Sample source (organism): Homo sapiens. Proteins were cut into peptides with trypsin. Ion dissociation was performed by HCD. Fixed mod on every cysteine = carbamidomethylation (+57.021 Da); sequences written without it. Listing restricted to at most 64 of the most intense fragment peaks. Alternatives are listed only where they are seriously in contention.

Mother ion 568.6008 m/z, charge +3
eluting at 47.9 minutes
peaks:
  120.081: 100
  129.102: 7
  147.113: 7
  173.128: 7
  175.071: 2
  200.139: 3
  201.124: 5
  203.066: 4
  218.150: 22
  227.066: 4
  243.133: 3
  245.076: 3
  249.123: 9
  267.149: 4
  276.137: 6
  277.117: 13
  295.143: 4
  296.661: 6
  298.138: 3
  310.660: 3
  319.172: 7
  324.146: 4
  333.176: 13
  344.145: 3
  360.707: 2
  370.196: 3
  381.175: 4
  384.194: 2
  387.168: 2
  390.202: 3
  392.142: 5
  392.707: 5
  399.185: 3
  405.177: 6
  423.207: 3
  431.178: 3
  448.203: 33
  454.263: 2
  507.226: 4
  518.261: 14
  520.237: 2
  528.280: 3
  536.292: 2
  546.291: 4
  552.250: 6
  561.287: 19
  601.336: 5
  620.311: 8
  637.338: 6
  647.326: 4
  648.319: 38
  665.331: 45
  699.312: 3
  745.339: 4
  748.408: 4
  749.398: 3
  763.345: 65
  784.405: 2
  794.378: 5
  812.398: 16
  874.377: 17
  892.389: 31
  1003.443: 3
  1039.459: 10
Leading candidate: M(+15.99)KELFFEDSIDDAK
Estimated probability: 99%
Mods: oxidation on M1
Precursor mass error: +2.7 ppm
Share of listed intensity explained: 85%
Bonds covered: 12 of 13
Observed mass: 1702.781 Da
Order not shown by the fragments: M1-K2
Fragment matches:
120.081	immonium F
129.102	y1-H2O
147.113	y1
175.071	internal DS-CO
200.139	y2-H2O
201.124	y2-NH3
203.066	internal DS
218.150	y2
227.066	internal ED-H2O
243.133	internal EL
245.076	internal ED
249.123	internal FE-CO
267.149	internal FF-CO
276.137	b2
277.117	internal FE
295.143	internal FF
333.176	y3
344.145	internal IDD
387.168	b3-H2O
390.202	internal ELF
392.142	internal FED
405.177	b3
431.178	y4-NH3
448.203	y4
454.263	b4-CH4SO
518.261	b4
520.237	y9^2
561.287	y5
601.336	b5-CH4SO
637.338	a5
647.326	b5-H2O
648.319	y6
665.331	b5
745.339	y7-H2O
763.345	y7
784.405	a6
812.398	b6
874.377	y8-H2O
892.389	y8
1039.459	y9